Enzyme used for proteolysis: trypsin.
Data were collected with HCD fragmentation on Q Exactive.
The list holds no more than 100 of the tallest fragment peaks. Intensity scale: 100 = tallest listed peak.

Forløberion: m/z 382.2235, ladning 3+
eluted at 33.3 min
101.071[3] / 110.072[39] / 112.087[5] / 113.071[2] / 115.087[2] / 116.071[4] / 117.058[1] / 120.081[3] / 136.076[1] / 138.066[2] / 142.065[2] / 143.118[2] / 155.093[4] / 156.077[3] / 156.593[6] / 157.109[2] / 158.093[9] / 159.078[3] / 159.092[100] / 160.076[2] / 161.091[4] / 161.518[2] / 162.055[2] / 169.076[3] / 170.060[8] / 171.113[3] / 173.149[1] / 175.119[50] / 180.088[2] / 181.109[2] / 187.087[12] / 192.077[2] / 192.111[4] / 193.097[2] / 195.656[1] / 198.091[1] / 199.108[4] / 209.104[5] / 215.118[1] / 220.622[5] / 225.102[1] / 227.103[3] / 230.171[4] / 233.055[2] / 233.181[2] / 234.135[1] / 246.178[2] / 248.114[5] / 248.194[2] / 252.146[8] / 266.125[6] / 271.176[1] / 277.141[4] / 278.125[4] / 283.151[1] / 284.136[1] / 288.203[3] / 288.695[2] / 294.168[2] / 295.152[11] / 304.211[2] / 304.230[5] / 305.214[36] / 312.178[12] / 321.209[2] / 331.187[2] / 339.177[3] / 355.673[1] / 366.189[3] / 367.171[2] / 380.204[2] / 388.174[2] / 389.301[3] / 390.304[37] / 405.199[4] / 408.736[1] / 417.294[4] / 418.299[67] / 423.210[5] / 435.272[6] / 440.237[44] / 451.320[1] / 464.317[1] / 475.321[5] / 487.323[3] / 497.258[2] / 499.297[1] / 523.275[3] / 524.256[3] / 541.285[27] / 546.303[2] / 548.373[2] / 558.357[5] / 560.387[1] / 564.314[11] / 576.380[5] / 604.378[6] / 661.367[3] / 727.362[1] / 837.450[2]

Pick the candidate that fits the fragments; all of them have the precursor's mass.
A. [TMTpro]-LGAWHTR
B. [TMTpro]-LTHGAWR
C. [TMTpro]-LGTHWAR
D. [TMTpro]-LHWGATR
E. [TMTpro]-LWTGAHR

Pick E, [TMTpro]-LWTGAHR. b and y ions with a match: 4 for A, 3 for B, 4 for C, 3 for D and 10 for E.

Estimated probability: 0.99
Fragment ions: 110.072 = immonium H, 112.087 = immonium R-17, 156.593 = y2^2, 157.109 = y1-18, 158.093 = y1-17, 159.078 = TG internal, 159.092 = immonium W, 175.119 = y1, 181.109 = AH-28 internal, 192.111 = y3^2, 209.104 = AH internal, 220.622 = y4^2, 266.125 = GAH internal, 294.168 = y2-18, 295.152 = y2-17, 305.214 = whole tag, 312.178 = y2, 355.673 = y6-17^2, 366.189 = y3-17, 367.171 = TGAH internal, 390.304 = a1, 418.299 = b1, 423.210 = y4-17, 440.237 = y4, 523.275 = y5-18, 524.256 = y5-17, 541.285 = y5, 576.380 = a2, 604.378 = b2, 727.362 = y6